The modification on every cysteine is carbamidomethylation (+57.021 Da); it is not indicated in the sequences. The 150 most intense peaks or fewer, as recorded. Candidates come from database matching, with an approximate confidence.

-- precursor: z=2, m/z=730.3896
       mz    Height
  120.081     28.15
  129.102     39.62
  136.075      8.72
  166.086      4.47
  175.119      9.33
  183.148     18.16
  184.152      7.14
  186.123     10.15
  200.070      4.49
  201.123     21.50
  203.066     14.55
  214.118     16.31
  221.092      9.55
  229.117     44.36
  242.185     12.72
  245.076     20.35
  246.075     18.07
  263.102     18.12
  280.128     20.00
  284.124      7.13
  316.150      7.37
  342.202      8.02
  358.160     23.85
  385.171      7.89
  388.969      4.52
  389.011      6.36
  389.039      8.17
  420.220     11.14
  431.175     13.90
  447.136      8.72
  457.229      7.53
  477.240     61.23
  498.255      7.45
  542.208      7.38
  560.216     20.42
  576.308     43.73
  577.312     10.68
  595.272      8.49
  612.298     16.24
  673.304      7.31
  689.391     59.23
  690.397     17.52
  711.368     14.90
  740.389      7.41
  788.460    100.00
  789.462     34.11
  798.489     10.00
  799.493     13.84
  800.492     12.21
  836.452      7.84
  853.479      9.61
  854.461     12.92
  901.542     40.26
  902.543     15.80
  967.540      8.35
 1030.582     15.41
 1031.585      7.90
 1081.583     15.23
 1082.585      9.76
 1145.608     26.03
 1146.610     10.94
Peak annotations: y1 at 166.086 | y2 at 280.128 | b2 at 229.117 | b3 at 342.202 | b8 at 854.461 | b9 at 967.540 | b10 at 1081.583 | y2-NH3 at 263.102 | b8-H2O at 836.452 | a2 at 201.123 | immonium F at 120.081 | b10 M+1 at 1082.585
Match: VELKPGETLNVNF 99%
Calculated monoisotopic mass: 1458.7718 Da
Error: -4.9 ppm
Explained intensity: 19%
Cleavages seen: 7 of 12
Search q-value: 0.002
Stretches of unproven order: V1-E2, K4-T8

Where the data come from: Sampled organism(s): Bos taurus. Cells incubated 12 h in RPMI with 20% EV-depleted FCS; EV isolated from supernatant by ultracentrifugation, trypsin-digested; nanoLC-MS/MS on Q Exactive HF with Ultimate 3000; label-free quantification in Progenesis QI, Mascot search. The sample: strain: TBL20 (BL20 infected with Theileria annulata Hissar); material: extracellular vesicles from culture supernatant; treatment: Theileria annulata infection; time: 12 hours conditioning; medium: RPMI with 20% EV-depleted fetal calf serum; extract: ultracentrifugation EV pellet, tryptic digest. The digestion used trypsin.